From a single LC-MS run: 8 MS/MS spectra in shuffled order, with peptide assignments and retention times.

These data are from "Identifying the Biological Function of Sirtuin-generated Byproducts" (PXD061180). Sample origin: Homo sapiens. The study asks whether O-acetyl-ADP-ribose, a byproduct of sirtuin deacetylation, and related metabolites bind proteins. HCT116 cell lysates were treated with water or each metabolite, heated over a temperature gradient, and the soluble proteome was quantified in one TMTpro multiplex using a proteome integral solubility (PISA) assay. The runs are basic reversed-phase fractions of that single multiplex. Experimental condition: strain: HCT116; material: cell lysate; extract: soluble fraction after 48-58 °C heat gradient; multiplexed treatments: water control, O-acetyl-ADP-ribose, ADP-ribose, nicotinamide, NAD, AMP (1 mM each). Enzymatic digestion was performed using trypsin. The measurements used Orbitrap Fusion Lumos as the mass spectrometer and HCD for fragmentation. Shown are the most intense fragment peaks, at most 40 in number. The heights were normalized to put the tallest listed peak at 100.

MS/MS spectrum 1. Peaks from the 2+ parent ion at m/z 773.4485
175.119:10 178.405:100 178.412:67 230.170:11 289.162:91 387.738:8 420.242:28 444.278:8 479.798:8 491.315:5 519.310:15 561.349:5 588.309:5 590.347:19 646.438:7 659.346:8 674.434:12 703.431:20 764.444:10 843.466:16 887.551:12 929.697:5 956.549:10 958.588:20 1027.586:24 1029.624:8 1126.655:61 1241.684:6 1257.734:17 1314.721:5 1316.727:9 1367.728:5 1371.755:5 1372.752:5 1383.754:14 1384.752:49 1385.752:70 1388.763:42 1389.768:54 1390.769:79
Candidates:
  [+304.2071]-DVALALAALDGGR | 99%
Peak identities:
175.119: y1+
289.162: y3+
420.242: b1+
491.315: a2+
519.310: b2+
588.309: y6+
590.347: b3+
659.346: y7+
703.431: b4+
764.444: precursor-H2O++
843.466: y9+
887.551: b6+
956.549: y10+
958.588: b7+
1027.586: y11+
1029.624: b8+
1126.655: y12+
1257.734: b10+
Recorded at 83.8 min

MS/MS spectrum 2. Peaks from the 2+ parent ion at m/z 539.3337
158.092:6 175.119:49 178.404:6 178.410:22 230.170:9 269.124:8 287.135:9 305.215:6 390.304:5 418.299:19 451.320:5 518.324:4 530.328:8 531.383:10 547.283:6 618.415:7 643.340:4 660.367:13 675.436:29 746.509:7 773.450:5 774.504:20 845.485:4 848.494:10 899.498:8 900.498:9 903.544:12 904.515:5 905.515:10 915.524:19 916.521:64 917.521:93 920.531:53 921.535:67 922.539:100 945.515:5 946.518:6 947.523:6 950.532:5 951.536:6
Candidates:
  [+304.2071]-LLSGVER | 99%
Peak identities:
158.092: y1-NH3+
175.119: y1+
287.135: y2-NH3+
305.215: tag ion
390.304: a1+
418.299: b1+
530.328: precursor-H2O++
531.383: b2+
547.283: y5+
618.415: b3+
643.340: y6-NH3+
660.367: y6+
675.436: b4+
746.509: a5+
774.504: b5+
903.544: b6+
Recorded at 24.5 min

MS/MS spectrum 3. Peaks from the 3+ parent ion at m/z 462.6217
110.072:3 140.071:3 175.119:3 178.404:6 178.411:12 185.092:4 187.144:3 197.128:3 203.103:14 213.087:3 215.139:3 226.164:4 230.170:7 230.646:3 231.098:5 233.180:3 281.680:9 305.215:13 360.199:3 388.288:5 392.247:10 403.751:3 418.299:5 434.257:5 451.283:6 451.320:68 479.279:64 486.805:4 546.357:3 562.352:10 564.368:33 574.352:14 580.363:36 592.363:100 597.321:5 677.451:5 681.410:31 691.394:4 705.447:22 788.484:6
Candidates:
  [+304.2071]-SSLLTEK[+304.2071] | 98%
Peak identities:
187.144: internal-LT-CO
197.128: internal-LT-H2O
203.103: internal-TE-CO
213.087: internal-TE-H2O
215.139: internal-LT
226.164: y1++
231.098: internal-TE
281.680: y2-H2O++
305.215: tag ion
392.247: b1+
451.283: a2+
451.320: y1+
479.279: b2+
562.352: y2-H2O+
564.368: a3+
574.352: b3-H2O+
580.363: y2+
592.363: b3+
677.451: a4+
681.410: y3+
705.447: b4+
788.484: b5-H2O+
Recorded at 25.3 min

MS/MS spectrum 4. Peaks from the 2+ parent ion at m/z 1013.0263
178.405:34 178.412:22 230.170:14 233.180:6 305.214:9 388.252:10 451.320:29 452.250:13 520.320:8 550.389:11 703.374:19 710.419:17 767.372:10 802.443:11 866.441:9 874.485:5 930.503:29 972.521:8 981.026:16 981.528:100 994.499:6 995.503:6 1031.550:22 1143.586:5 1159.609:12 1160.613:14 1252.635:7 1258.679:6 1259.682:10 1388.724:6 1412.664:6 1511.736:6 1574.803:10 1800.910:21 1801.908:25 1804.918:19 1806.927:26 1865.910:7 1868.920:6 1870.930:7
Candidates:
  [+304.2071]-M[+15.9949]WEVQTGYC[+57.0215]VK[+304.2071] | 99%
Peak identities:
305.214: tag ion
451.320: y1+
452.250: b1+
550.389: y2+
703.374: b3-CH4SO+
710.419: y3+
767.372: b3+
802.443: b4-CH4SO+
866.441: b4+
930.503: y5+
981.026: precursor-CH4SO++
994.499: b5+
995.503: b5+ 13C
1031.550: y6+
1159.609: y7+
1160.613: y7+ 13C
1258.679: y8+
Recorded at 41.3 min

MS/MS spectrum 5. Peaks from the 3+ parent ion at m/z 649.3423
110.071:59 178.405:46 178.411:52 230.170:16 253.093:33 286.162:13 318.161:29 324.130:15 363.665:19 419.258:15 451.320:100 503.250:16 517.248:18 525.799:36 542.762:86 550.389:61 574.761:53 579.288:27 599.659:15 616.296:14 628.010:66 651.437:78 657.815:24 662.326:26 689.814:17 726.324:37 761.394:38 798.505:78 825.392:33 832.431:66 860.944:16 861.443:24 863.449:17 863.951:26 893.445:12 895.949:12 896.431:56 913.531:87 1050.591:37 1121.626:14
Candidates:
  [+304.2071]-NC[+57.0215]M[+15.9949]VAHDFTVK[+304.2071] | 99%
Peak identities:
110.071: imm H
253.093: internal-HD
324.130: internal-AHD
419.258: b1+
451.320: y1+
517.248: b6++
525.799: y6++
550.389: y2+
574.761: b7++
579.288: b2+
628.010: precursor-CH4SO+++
651.437: y3+
662.326: b3-CH4SO+
689.814: b9-H2O++
726.324: b3+
761.394: b4-CH4SO+
798.505: y4+
825.392: b4+
832.431: b5-CH4SO+
896.431: b5+
913.531: y5+
1050.591: y6+
1121.626: y7+
Recorded at 19.6 min

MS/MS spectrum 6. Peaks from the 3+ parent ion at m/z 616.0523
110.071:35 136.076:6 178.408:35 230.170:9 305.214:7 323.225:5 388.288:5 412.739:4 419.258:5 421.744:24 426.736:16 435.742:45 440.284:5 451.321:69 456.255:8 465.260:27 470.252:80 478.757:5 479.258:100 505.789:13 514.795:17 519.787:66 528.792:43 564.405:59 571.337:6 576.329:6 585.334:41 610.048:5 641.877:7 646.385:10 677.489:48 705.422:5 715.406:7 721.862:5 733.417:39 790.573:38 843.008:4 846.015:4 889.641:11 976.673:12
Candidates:
  [+304.2071]-NIGGSHSVLLLK[+304.2071] | 99%
Peak identities:
110.071: imm H
305.214: tag ion
419.258: b1+
426.736: b6-H2O++
435.742: b6++
451.321: y1+
470.252: b7-H2O++
479.258: b7++
519.787: b8-H2O++
528.792: b8++
564.405: y2+
576.329: b9-H2O++
585.334: b9++
610.048: precursor-H2O+++
641.877: b10++
646.385: b4+
677.489: y3+
705.422: a5+
715.406: b5-H2O+
733.417: b5+
790.573: y4+
889.641: y5+
976.673: y6+
Recorded at 49.2 min

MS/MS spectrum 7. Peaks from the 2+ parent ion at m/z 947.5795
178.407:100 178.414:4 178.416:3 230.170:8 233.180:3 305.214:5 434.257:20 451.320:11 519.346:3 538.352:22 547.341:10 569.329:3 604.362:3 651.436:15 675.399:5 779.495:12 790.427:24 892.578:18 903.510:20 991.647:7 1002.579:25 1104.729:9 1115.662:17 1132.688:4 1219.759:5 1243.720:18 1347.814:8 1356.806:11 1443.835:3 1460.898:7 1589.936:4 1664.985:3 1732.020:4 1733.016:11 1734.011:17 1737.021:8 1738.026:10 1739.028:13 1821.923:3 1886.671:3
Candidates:
  [+304.2071]-EIGADLVLQISK[+304.2071] | 99%
Peak identities:
305.214: tag ion
434.257: b1+
451.320: y1+
519.346: a2+
538.352: y2+
547.341: b2+
604.362: b3+
651.436: y3+
675.399: b4+
779.495: y4+
790.427: b5+
892.578: y5+
903.510: b6+
991.647: y6+
1002.579: b7+
1104.729: y7+
1115.662: b8+
1219.759: y8+
1243.720: b9+
1347.814: y10+
1356.806: b10+
1443.835: b11+
1460.898: y11+
Recorded at 88.3 min

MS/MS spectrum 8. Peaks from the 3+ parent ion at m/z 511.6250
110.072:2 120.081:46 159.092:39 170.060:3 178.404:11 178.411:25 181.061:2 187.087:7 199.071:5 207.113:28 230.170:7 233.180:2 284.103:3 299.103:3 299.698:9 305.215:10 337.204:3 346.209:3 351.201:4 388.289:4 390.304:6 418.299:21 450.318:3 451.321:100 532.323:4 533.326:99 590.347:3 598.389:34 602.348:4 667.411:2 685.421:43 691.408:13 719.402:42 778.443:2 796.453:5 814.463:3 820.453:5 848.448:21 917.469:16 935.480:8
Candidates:
  [+304.2071]-LDWESFK[+304.2071] | 99%
Peak identities:
120.081: imm F
159.092: imm W
299.698: y2++
305.215: tag ion
390.304: a1+
418.299: b1+
451.321: y1+
533.326: b2+
598.389: y2+
667.411: y3-H2O+
685.421: y3+
691.408: a3+
719.402: b3+
796.453: y4-H2O+
814.463: y4+
820.453: a4+
848.448: b4+
917.469: b5-H2O+
935.480: b5+
Recorded at 68.5 min